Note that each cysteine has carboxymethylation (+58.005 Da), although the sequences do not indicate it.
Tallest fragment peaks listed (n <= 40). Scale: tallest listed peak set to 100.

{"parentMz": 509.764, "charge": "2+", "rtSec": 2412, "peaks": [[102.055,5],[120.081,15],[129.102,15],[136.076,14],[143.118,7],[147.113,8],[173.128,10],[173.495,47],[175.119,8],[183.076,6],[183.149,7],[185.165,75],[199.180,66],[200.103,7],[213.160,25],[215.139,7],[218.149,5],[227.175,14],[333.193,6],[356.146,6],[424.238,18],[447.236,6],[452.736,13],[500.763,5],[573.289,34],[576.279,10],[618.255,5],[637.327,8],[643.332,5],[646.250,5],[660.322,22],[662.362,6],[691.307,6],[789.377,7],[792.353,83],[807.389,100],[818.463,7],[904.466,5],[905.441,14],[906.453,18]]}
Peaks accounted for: 102.055 is immonium E; 129.102 is y1-H2O; 147.113 is y1; 199.180 is a2; 227.175 is b2; 333.193 is y2; 447.236 is y3; 500.763 is parent-H2O(2+); 576.279 is y4; 691.307 is y5; 792.353 is y6; 905.441 is y7
Suggested sequence: IITDENWK [almost certain, 99%]
Formula: C46H71N11O15 | Calculated monoisotopic mass: 1017.5131 Da | Intensity explained: 33% | Cleavages seen: 7 of 7 | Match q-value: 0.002 | Measured neutral mass: 1017.513 Da
Likely co-fragmented peptide: IVFSPEEAK, 2+, precursor 510.27. Ions: 213.160 is b2; 218.149 is y2; 573.289 is y5; 660.322 is y6; 807.389 is y7; 906.453 is y8

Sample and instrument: Species sampled: Sus scrofa. Recorded for this sample: material: vocal fold; treatment: native (not decellularized). Proteins were subjected to digestion with trypsin. The peptides were measured on Orbitrap Fusion.